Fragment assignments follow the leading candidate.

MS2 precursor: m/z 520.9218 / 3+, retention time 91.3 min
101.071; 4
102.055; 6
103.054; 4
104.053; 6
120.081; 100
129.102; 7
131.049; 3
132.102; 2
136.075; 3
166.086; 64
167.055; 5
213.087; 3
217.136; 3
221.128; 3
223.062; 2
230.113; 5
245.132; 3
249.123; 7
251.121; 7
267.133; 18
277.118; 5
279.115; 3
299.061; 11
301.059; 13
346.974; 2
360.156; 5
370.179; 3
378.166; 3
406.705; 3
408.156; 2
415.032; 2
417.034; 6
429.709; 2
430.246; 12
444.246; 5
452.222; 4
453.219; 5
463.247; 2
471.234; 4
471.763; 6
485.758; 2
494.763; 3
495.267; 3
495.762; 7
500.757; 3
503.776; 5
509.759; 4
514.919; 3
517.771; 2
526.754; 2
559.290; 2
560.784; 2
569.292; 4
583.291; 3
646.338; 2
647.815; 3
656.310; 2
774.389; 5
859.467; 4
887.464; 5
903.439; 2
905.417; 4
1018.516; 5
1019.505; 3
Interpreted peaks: y1+ 166.086 | y2+ 267.133 | b5+ 646.338 | b6+ 774.389 | b7+ 887.464 | b7++ 444.246 | b8+ 1018.516 | b8++ 509.759 | b9++ 583.291 | b10++ 647.815 | y2-H2O+ 249.123 | y3-H2O+ 378.166 | b8-H2O++ 500.757 | parent-H2O+++ 514.919 | internal IM-CO 217.136 | internal TQ 230.113 | internal IM 245.132 | internal MF-CO 251.121 | internal FE 277.118 | internal MF 279.115 | internal MFE 408.156 | imm(Q) 101.071 | imm(E) 102.055 | imm(M) 104.053 | imm(F) 120.081
ID: REKMTQIMFETF
How sure: 0.99
Next best: none in contention
Mass error: -2.6 ppm
Matched intensity: 63%
Bond coverage: 7 of 11
Measured neutral mass: 1559.744 Da
Specificity: one end was not made by the enzyme

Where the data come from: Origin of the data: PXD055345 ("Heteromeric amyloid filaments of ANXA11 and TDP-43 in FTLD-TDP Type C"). The sample was sourced from Homo sapiens. Sample conditions: material: prefrontal cortex, sarkosyl-insoluble filament extract; clinical group: FTLD-TDP type C; extract: sarkosyl-insoluble, chymotrypsin digest; fraction: 5. The digest was prepared with chymotrypsin. The instrument was Q Exactive Plus, and the fragmentation method was HCD.